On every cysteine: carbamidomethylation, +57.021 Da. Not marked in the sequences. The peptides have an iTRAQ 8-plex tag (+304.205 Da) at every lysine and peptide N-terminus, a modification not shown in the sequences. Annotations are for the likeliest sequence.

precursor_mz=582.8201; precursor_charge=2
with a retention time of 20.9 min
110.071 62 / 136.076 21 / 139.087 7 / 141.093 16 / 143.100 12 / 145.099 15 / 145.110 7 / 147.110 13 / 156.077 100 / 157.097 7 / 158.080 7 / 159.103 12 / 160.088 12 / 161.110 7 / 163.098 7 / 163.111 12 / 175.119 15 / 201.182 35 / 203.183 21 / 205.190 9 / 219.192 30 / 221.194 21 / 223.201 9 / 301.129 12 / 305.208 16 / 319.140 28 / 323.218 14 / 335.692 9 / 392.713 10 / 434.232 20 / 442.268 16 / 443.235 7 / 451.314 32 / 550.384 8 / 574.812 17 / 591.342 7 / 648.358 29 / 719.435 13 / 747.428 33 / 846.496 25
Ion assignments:
m/z 156.077: y(1)
m/z 319.140: y(2)
m/z 591.342: b(3)
m/z 648.358: b(4)
m/z 747.428: b(5)
m/z 846.496: b(6)
m/z 301.129: y(2)-H2O
m/z 719.435: a(5)
m/z 157.097: GV internal
m/z 110.071: imm H
m/z 136.076: imm Y
Candidates: {"GTQGVVYH": 0.98}
Bond coverage: 5 of 7
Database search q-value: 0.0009
Source protein: Muscle M-line assembly protein unc-89 (C7M84_024696, A0A423U095)
Cleavage: one end was not made by the enzyme
Stretches of unproven order: G1-Q3

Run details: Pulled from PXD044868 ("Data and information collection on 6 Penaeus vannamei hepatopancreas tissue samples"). Sample source (organism): Penaeus vannamei. The sample: material: hepatopancreas; treatment: white spot syndrome virus infection; time: 12 h post infection. Proteins were cut into peptides with trypsin. Measurements were performed with Q Exactive HF as the instrument.